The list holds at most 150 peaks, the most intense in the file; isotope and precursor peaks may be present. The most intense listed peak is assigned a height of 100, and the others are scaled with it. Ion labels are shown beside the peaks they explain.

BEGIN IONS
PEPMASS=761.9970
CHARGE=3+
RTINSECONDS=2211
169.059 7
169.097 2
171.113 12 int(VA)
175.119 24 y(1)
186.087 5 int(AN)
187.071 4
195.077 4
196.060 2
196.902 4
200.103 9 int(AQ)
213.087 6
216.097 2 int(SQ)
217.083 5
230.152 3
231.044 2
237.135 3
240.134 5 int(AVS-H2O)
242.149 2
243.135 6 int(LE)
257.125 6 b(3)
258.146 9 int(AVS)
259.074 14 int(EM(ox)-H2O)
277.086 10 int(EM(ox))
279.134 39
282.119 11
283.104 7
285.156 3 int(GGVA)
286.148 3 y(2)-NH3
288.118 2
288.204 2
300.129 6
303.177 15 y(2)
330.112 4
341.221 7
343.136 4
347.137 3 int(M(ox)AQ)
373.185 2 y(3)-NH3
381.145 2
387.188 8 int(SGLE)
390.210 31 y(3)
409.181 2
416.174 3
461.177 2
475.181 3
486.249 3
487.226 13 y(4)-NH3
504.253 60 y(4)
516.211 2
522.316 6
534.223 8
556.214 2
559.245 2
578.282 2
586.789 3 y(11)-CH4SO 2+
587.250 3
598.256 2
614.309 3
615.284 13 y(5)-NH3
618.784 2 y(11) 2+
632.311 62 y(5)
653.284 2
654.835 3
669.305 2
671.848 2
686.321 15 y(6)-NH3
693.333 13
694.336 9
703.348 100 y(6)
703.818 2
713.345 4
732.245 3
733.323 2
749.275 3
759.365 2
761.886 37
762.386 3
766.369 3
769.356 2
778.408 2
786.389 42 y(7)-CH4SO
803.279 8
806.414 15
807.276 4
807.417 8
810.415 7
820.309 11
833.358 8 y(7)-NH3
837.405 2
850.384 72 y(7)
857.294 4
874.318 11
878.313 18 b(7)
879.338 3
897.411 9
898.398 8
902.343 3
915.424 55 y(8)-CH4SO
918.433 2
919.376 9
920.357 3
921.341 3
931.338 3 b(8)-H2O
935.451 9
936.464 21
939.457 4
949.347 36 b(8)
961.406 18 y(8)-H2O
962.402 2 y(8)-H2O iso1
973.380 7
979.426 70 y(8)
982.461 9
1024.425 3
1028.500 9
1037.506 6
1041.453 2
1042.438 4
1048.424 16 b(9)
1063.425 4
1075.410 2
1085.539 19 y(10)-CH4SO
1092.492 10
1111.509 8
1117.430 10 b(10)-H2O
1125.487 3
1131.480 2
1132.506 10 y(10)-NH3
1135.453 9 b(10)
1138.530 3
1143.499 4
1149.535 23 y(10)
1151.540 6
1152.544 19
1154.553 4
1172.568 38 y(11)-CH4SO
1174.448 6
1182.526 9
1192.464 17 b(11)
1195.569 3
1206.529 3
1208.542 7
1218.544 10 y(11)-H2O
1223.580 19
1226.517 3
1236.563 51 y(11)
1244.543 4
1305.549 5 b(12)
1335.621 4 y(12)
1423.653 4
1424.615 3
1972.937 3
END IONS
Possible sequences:
1) AANC(gsh)GGVAVSGLEM(ox)AQNSQR	85%
Mods: glutathionylation on C4 and oxidation on M14 | Monoisotopic mass: 2282.9678 Da | Explained intensity: 62% | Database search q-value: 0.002 | From protein: Glutamate dehydrogenase (SMACR_07546, A0A8S9A0U9) | Protein positions: 368-387 | Stretches of unproven order: A1-N3, C4-V7

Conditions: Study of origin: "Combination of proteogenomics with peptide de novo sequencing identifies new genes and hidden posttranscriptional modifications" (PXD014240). Taxon: Sordaria macrospora. Experimental condition: strain: R19027 (wild type); genotype: wild type; genome: PRJNA391581; material: mycelium; time: 7 days; medium: BMM liquid medium; method: trypsin digestion, pH 8. Digestion was done with trypsin.